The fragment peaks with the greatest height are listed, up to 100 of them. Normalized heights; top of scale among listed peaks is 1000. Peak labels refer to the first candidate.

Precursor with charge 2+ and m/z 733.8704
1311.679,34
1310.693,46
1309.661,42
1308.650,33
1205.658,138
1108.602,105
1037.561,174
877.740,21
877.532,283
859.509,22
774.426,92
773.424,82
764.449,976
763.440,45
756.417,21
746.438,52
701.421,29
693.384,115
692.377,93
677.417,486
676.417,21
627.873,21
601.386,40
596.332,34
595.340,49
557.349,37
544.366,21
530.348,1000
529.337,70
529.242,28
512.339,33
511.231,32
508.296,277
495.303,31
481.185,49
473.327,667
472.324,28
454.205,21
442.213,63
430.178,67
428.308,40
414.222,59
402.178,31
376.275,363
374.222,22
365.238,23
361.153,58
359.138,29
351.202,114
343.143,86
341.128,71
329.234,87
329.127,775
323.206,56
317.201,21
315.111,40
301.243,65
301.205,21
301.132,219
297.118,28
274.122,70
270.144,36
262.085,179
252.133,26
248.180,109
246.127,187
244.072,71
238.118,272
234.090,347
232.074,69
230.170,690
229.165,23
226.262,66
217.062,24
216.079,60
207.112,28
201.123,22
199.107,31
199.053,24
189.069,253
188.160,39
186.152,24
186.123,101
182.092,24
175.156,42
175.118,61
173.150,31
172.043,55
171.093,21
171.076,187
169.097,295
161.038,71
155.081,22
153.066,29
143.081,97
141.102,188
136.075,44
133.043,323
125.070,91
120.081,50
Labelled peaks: 376.275 y1 +K(+229.16), 473.327 y2 +P, 530.348 y3 +G, 677.417 y4 +F, 764.449 y5 +S, 877.532 y6 +I, 1037.561 y7 +C(+57.02), 1108.602 y8 +A, 1205.658 y9 +P, 262.085 b2 +C(+57.02)T, 359.138 b3 +P, 430.178 b4 +A, 512.339 y3-H2O, 746.438 y5-H2O, 244.072 b2-H2O, 341.128 b3-H2O, 133.043 a1, 234.090 a2, 402.178 a4, 141.102 PA-CO internal, 155.081 GP internal, 169.097 PA internal, 199.107 TP internal, 201.123 IS internal, 232.074 AC(+57.02) internal, 246.127 C(+57.02)I-CO internal, 252.133 TPA-H2O internal, 270.144 TPA internal, 274.122 C(+57.02)I internal, 329.127 PAC(+57.02) internal, 343.143 C(+57.02)IS-H2O internal, 361.153 C(+57.02)IS internal, 442.213 PAC(+57.02)I internal, 529.242 PAC(+57.02)IS internal, 120.081 imm. F, 230.170 intact tag
Proposed sequence: C(+57.02)TPAC(+57.02)ISFGPK(+229.16) [0.99]
Intensity explained: 67%
Cleavages seen: 9 of 10
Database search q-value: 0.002
Taxon: Homo sapiens
Neutral mass: 1465.726 Da
Residues whose order the peaks leave open: C1-T2

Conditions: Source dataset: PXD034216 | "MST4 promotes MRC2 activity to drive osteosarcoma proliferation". Sample: Homo sapiens. Sample conditions: strain: SaOS-2; material: osteosarcoma cells; tmt mix: MST4 overexpression and empty vector control, three replicates each. Proteolysis was carried out with trypsin. Note that the data were acquired on Orbitrap Fusion with HCD fragmentation.